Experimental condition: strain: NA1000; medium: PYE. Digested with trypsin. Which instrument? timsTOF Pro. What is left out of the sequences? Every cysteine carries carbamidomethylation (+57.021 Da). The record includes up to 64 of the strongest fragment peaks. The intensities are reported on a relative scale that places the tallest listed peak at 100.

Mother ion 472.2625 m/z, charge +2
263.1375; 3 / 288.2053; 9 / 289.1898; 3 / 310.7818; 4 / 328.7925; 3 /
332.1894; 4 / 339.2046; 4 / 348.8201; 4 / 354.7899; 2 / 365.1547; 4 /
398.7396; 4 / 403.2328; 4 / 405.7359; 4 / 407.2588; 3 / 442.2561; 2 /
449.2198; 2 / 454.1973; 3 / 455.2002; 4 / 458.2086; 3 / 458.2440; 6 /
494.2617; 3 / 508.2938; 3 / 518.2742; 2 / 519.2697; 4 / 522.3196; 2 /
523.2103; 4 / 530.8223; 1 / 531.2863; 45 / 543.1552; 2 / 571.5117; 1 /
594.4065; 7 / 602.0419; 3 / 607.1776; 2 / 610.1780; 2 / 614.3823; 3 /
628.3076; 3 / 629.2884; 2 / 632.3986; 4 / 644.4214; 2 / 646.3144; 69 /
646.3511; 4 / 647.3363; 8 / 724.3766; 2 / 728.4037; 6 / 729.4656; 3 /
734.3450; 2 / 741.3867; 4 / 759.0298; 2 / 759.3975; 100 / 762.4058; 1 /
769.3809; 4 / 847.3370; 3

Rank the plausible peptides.
1. AILDGADLR - confident

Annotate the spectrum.
y(2)	288.2053
y(3)	403.2328
y(5)	531.2863
y(6)-H2O	628.3076
y(6)-NH3	629.2884
y(6)	646.3144
y(7)-H2O	741.3867
y(7)	759.3975

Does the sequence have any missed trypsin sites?
It has none.

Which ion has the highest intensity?
The identity of the m/z 759.3975 peak is y(7): the last 7 residues (LDGADLR), charge 1+.

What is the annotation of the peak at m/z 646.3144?
m/z 646.3144 is labelled y(6), which refers to the last 6 residues (DGADLR), charge 1+.

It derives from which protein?
Pentapeptide repeat protein (CCNA_02342, A0A0H3CBU5), residues 382 to 390; it is shared, with other genes numbering 1.